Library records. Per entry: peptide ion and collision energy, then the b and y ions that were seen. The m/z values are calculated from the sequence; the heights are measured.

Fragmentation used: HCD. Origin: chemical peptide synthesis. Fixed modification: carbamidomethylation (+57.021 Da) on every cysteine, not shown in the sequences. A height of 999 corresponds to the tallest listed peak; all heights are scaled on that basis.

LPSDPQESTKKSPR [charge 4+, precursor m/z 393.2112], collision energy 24
486.25	999 (y13+++)
466.76	490 (y8++)
413.20	420 (b4)
386.55	360 (y10+++)
402.24	280 (y7++)
579.32	280 (y10++)
680.35	170 (y12++)
487.30	100 (y4)
636.83	90 (y11++)
359.20	80 (y3)
530.79	70 (y9++)
211.14	40 (b2)
358.72	40 (y6++)
638.31	40 (b6)
272.17	30 (y2)
308.20	30 (y5++)
510.26	30 (b5)
298.18	20 (b3)
615.39	20 (y5)
175.12	10 (y1)
244.15	10 (y4++)
268.50	10 (y7+++)

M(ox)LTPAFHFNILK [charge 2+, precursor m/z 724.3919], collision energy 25
261.13	999 (b2)
1086.61	799 (y9)
362.17	599 (b3)
594.33	310 (y10++)
543.81	300 (y9++)
1187.66	170 (y10)
260.20	110 (y2)
147.11	90 (y1)
771.45	90 (y6)
918.52	60 (y7)
634.39	50 (y5)
487.32	40 (y4)
538.26	40 (b9++)
1301.67	40 (b11)
989.56	30 (y8)
373.28	20 (y3)
530.26	20 (b5)
677.33	20 (b6)
814.39	20 (b7)
1075.50	20 (b9)
495.28	10 (y8++)
651.34	10 (b11++)
1300.74	10 (y11)

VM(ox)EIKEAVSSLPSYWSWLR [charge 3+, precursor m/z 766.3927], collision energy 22
1094.54	999 (y8)
547.77	669 (y8++)
1203.63	180 (b11)
747.39	110 (y5)
545.78	100 (b10++)
1090.54	100 (b10)
602.32	90 (b11++)
997.49	80 (y7)
561.31	60 (y4)
910.46	60 (y6)
916.48	50 (b8)
489.24	40 (b4)
502.26	40 (b9++)
604.32	40 (y9++)
458.74	30 (b8++)
817.41	30 (b7)
912.45	30 (b16++)
1003.51	30 (b9)
175.12	20 (y1)
247.11	20 (b2)
288.20	20 (y2)
474.28	20 (y3)
868.93	20 (b15++)
1005.49	20 (b17++)
1026.03	20 (y17++)
376.15	10 (b3)
746.38	10 (b6)
1207.63	10 (y9)
1294.66	10 (y10)
1381.69	10 (y11)

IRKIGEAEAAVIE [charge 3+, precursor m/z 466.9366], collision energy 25
569.83	999 (b11++)
520.30	829 (b10++)
148.06	609 (y1)
261.14	280 (y2)
484.78	150 (b9++)
626.37	120 (b12++)
1138.66	70 (b11)
1039.59	60 (b10)
449.26	40 (b8++)
768.47	30 (b7)
897.52	30 (b8)
270.19	20 (b2)
511.37	20 (b4)
697.44	20 (b6)
968.55	20 (b9)
384.74	10 (b7++)

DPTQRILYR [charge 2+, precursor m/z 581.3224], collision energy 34
523.81	999 (y8++)
175.12	100 (y1)
338.18	20 (y2)
475.28	10 (y7++)
564.35	10 (y4)

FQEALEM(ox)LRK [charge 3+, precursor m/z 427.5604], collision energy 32
692.38	999 (y5)
563.33	688 (y4)
403.23	636 (y6++)
438.75	571 (y7++)
276.13	558 (b2)
416.30	467 (y3)
503.27	428 (y8++)
805.46	415 (y6)
147.11	350 (y1)
303.21	311 (y2)
876.50	246 (y7)
346.69	208 (y5++)
567.30	182 (y9++)
405.18	130 (b3)
282.17	117 (y4++)
476.21	91 (b4)
1005.54	39 (y8)
589.30	26 (b5)

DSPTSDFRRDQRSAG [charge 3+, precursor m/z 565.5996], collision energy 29
746.87	999 (y13++)
546.79	928 (y9++)
589.27	713 (b10++)
518.27	571 (y5)
203.07	285 (b2)
698.34	285 (y12++)
401.17	214 (b4)
531.75	214 (b9++)
473.25	143 (y8++)
647.82	143 (y11++)

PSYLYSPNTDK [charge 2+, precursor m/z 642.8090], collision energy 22
824.38	999 (y7)
661.32	568 (y6)
1100.53	522 (y9)
937.46	454 (y8)
461.24	409 (b4)
348.16	363 (b3)
185.09	318 (b2)
1187.56	295 (y10)
624.30	272 (b5)
574.28	227 (y5)
711.33	91 (b6)
550.77	68 (y9++)
1138.51	68 (b10)
147.11	45 (y1)
262.14	45 (y2)
363.19	23 (y3)

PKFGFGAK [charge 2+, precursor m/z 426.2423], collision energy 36
626.33	999 (y6)
479.26	529 (y5)
275.17	500 (y3)
147.11	410 (y1)
754.42	400 (y7)
422.24	300 (y4)
226.15	270 (b2)
218.15	190 (y2)
373.22	70 (b3)
240.13	20 (y5++)
377.72	20 (y7++)

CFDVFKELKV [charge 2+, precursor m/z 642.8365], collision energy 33
423.13	999 (b3)
977.57	509 (y8)
246.18	440 (y2)
308.11	390 (b2)
763.47	390 (y6)
926.41	280 (b7)
1039.49	270 (b8)
522.20	250 (b4)
862.54	180 (y7)
359.27	160 (y3)
616.40	150 (y5)
488.31	110 (y4)
1124.64	110 (y9)
669.27	90 (b5)
562.82	40 (y9++)
797.37	40 (b6)
118.09	30 (y1)
489.29	30 (y8++)
584.30	30 (b9++)

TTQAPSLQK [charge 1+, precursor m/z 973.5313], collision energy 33
572.34	999 (y5)
643.38	240 (y6)
402.20	200 (b4)
388.26	110 (y3)
275.17	100 (y2)
331.16	90 (b3)
475.29	60 (y4)
699.37	50 (b7)
771.44	50 (y7)
827.43	30 (b8)
872.48	30 (y8)
147.11	20 (y1)
499.25	20 (b5)
586.28	20 (b6)

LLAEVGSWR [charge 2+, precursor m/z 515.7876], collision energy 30
804.40	999 (y7)
227.18	340 (b2)
505.25	320 (y4)
604.32	280 (y5)
733.36	240 (y6)
917.48	100 (y8)
298.21	70 (b3)
427.26	50 (b4)
175.12	30 (y1)
448.23	30 (y3)
361.20	20 (y2)

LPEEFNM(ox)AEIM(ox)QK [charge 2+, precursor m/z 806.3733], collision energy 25
749.83	999 (y12++)
422.21	207 (y3)
996.45	172 (y8)
1143.52	172 (y9)
535.29	155 (y4)
469.23	138 (b4)
1077.46	138 (b9)
1401.60	138 (y11)
735.37	121 (y6)
1272.56	121 (y10)
340.19	103 (b3)
1190.54	103 (b10)
1337.58	103 (b11)
211.14	86 (b2)
275.17	86 (y2)
616.30	86 (b5)
664.33	86 (y5)
882.41	69 (y7)
147.11	52 (y1)
701.30	52 (y11++)
730.34	52 (b6)
877.38	52 (b7)
948.41	52 (b8)
1465.63	34 (b12)
572.26	17 (y9++)
1498.66	17 (y12)

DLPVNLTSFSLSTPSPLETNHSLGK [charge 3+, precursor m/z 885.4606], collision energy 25
885.44	999 (y8)
1213.63	230 (y23++)
1115.57	210 (y21++)
1002.01	190 (y19++)
640.34	150 (y12++)
951.48	110 (y18++)
1279.66	100 (y12)
834.43	70 (y16++)
1058.55	70 (y20++)
907.97	50 (y17++)
229.12	40 (b2)
548.29	40 (y10++)
1095.58	40 (y10)
1165.11	40 (y22++)
326.17	30 (b3)
652.37	30 (b6)
690.86	30 (y13++)
734.38	30 (y14++)
756.40	20 (y7)
790.92	20 (y15++)
1380.71	20 (y13)
1467.74	20 (y14)